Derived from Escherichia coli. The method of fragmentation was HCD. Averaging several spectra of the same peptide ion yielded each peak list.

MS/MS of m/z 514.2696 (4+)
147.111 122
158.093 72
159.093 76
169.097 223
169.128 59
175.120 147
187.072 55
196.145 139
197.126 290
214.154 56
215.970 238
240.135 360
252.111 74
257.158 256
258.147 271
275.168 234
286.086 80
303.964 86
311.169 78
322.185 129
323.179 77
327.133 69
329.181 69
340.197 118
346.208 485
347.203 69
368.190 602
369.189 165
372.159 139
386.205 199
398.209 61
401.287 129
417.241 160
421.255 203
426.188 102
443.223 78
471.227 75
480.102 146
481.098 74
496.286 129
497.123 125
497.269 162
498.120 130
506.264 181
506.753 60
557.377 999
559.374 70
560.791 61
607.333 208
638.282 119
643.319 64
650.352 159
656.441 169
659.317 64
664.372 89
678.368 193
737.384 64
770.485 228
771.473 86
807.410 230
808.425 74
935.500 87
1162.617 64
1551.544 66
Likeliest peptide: QINADNVHNLKEAWVFR
Match confidence: 99%
Matched intensity: 18% | Protein: Quinoprotein glucose dehydrogenase (gcd, P15877)
Peak labels: 175.120: y1, 322.185: y2, 421.255: y3, 607.333: y4, 678.368: y5, 807.410: y6, 935.500: y7, 1162.617: y9, 650.352: y10^2, 158.093: y1-NH3, 638.282: b6-H2O, 214.154: a2, 159.093: imm W, 808.425: y6 isotope